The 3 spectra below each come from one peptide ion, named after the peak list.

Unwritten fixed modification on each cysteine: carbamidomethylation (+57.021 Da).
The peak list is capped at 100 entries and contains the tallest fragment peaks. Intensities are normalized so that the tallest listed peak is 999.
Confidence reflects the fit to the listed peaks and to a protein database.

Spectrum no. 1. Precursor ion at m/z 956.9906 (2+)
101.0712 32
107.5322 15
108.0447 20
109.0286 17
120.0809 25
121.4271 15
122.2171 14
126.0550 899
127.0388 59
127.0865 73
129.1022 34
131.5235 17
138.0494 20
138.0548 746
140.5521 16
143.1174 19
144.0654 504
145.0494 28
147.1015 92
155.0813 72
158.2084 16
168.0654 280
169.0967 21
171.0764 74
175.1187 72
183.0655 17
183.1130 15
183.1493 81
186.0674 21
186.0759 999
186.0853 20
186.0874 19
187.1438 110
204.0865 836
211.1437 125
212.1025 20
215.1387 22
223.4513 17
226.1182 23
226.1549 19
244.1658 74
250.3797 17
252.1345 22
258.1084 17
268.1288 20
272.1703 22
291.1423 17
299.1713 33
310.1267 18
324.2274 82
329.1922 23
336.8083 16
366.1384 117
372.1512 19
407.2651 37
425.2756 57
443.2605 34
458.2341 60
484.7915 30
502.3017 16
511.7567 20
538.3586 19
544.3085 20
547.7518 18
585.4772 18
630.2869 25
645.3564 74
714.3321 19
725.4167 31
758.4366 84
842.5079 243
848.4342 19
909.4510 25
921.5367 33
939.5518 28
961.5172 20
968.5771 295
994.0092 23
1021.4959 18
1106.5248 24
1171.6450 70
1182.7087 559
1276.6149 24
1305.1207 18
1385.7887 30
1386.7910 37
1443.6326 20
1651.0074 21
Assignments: 101.0712 immonium Q; 129.1022 y1-18; 138.0548 HexNAc fragment oxonium; 144.0654 HexNAc fragment oxonium; 168.0654 HexNAc-2H2O oxonium; 169.0967 AP internal; 183.1493 LP-28 internal; 186.0759 HexNAc-H2O oxonium; 187.1438 a2; 204.0865 HexNAc oxonium; 211.1437 LP internal; 215.1387 b2; 226.1549 y2-18; 244.1658 y2; 324.2274 LPI internal; 366.1384 HexHexNAc oxonium; 407.2651 b4-18; 425.2756 b4; 443.2605 y4; 484.7915 y9^2+; 538.3586 b5; 544.3085 y5; 645.3564 y6; 758.4366 y7; 921.5367 b9-18; 939.5518 b9; 968.5771 y9; 1182.7087 Y0; 1385.7887 Y1; 1386.7910 Y1 13C
Likeliest peptide: TLPILTTQAPK plus O-linked sugar of composition HexNAc2Hex2 (+730.264 Da), site not determined
ID confidence: 90%

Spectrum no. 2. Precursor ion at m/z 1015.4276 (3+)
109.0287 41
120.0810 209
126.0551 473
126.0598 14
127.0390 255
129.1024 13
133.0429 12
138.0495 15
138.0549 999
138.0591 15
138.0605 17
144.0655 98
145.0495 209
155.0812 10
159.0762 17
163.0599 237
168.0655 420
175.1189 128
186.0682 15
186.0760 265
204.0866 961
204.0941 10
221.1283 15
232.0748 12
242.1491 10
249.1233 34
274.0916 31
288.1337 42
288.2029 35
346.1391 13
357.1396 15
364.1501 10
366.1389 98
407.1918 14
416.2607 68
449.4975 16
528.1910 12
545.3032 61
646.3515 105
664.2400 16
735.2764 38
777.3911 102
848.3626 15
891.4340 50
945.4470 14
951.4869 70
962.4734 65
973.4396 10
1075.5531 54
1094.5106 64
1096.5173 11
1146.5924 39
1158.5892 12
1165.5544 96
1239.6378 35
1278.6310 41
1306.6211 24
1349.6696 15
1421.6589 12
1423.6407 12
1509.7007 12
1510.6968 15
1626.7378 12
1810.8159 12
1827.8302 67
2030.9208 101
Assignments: 120.0810 immonium F; 133.0429 immonium C(cam); 138.0549 HexNAc fragment oxonium; 144.0655 HexNAc fragment oxonium; 159.0762 b2; 168.0655 HexNAc-2H2O oxonium; 175.1189 y1; 186.0760 HexNAc-H2O oxonium; 204.0866 HexNAc oxonium; 221.1283 TF-28 internal; 232.0748 CA internal; 242.1491 QI internal; 249.1233 TF internal; 288.1337 b3-18; 288.2029 y2; 346.1391 FTD-18 internal; 364.1501 FTD internal; 366.1389 HexHexNAc oxonium; 407.1918 b4; 416.2607 y3; 528.1910 Hex2HexNAc oxonium; 545.3032 y4; 646.3515 y5; 664.2400 b6-18; 735.2764 b7-18; 777.3911 y6; 848.3626 b8-18; 891.4340 y7; 945.4470 y8-17; 962.4734 y8; 1075.5531 y9; 1146.5924 y10; 1306.6211 y11; 1421.6589 y12; 1827.8302 Y0; 2030.9208 Y1
Likeliest peptide: GTFTDCALAN[Glycan:HexNAc2Hex5]MTEQIR
ID confidence: 90%
Intensity explained: 70%
Bonds covered: 13 of 15
Organism: Homo sapiens

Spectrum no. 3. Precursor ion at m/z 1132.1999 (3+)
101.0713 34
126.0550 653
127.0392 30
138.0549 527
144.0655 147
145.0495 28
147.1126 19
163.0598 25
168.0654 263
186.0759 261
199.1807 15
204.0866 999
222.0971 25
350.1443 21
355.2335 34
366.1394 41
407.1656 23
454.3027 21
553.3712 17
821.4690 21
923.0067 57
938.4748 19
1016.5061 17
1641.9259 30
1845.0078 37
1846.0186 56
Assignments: 101.0713 immonium Q; 138.0549 HexNAc fragment oxonium; 144.0655 HexNAc fragment oxonium; 147.1126 y1; 168.0654 HexNAc-2H2O oxonium; 186.0759 HexNAc-H2O oxonium; 199.1807 a2; 204.0866 HexNAc oxonium; 355.2335 b3; 366.1394 HexHexNAc oxonium; 454.3027 b4; 553.3712 b5; 821.4690 Y0^2+; 923.0067 Y1^2+; 1641.9259 Y0; 1845.0078 Y1; 1846.0186 Y1 13C
Likeliest peptide: LLQVVYLHSNNITK with an N-glycan of about 1753 Da, composition not settled
ID confidence: 90%

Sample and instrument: The origin of the sample is Homo sapiens. Dupuytren's disease tissue (cord and nodule) and normal palmar fascia from surgical patients were cultured as explants with heavy lysine labelling, and tissue extracts were analysed by label-free proteomics to compare matrisomal protein composition. Tissue was processed with or without a chondroitinase ABC pretreatment step before sequential guanidine and RapiGest extraction. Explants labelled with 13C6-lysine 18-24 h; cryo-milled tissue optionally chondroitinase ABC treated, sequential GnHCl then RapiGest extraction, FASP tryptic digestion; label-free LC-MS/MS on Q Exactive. Protease: trypsin. The spectra were recorded on Q Exactive.